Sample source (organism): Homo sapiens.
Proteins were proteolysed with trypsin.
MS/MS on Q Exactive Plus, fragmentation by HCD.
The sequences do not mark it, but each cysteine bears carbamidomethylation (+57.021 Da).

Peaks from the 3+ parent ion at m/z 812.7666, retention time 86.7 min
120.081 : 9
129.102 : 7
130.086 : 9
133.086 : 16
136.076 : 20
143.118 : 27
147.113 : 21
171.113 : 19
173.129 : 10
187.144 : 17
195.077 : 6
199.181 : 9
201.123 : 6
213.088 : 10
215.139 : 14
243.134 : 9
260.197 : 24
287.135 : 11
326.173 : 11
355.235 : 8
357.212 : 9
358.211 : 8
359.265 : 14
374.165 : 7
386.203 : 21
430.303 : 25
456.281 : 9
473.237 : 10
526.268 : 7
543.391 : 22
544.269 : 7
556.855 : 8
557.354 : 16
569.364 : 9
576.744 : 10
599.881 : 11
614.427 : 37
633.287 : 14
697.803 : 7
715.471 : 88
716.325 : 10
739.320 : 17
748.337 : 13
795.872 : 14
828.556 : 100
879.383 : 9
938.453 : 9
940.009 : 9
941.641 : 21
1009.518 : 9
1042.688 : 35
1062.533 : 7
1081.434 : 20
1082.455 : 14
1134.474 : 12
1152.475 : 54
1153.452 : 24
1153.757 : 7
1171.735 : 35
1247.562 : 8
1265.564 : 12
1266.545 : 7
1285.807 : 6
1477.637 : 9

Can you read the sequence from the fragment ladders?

Precursor at m/z 812.7666 and 3+, hence neutral mass 2435.278 Da.

Beginning at water plus a proton (19.018), read the y ions from the C-terminus:
y1 147.113: +128.095 = K
y2 260.197: +113.084 = L/I
y3 359.265: +99.068 = V
y4 430.303: +71.038 = A
y5 543.391: +113.088 = L/I
y6 614.427: +71.036 = A
y7 715.471: +101.044 = T
y8 828.556: +113.085 = L/I
y9 941.641: +113.085 = L/I
y10 1042.688: +101.047 = T
y11 1171.735: +129.047 = E
Subtract the last y ion from the whole peptide (MH+): 1264.55 = a gap, not read here

b ions read from the N-terminal end; the starting point is a proton (1.007):
b2 171.113: +170.106 = a gap consistent with A + V, or G + L/I
b? 386.203: +215.090 = a gap consistent with N + T, or Q + S
b? 473.237: +87.034 = S
b? 544.269: +71.032 = A
b? 716.325: +172.056 = a gap consistent with D + G
b? 879.383: +163.058 = Y
b? 1081.434: +202.051 = a gap consistent with D + S
b? 1152.475: +71.041 = A
b? 1265.564: +113.089 = L/I

Reading, N- to C-terminus: {170.106}{215.090}SA{172.056}Y{202.051}ALETLLTALAVLK (unresolved stretches are given as masses). I and L are not distinguished.

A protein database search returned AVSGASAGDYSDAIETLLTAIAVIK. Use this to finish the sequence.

AV weighs 170.106, for the gap of 170.106.
SGA weighs 215.091, for the gap of 215.090.
GD weighs 172.048, for the gap of 172.056.
SD weighs 202.059, for the gap of 202.051.
The peptide's calculated mass is 2435.280 Da.

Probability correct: 99%
Fragment matches:
ion	m/z
y1-H2O	129.102
y1-NH3	130.086
immonium Y	136.076
a2	143.118
y1	147.113
b2	171.113
int(TL-CO)	187.144
int(TL)	215.139
int(IE)	243.134
y2	260.197
int(GASA)	287.135
int(AIAV)	355.235
int(TAIA)	357.212
a5	358.211
y3	359.265
b5	386.203
y4	430.303
b6	473.237
b7-H2O	526.268
y5	543.391
b7	544.269
y6	614.427
y7	715.471
b9	716.325
y8	828.556
b10	879.383
y9	941.641
y10	1042.688
b12	1081.434
b13-H2O	1134.474
b13	1152.475
y11	1171.735
b14-H2O	1247.562
b14	1265.564
b16-H2O	1477.637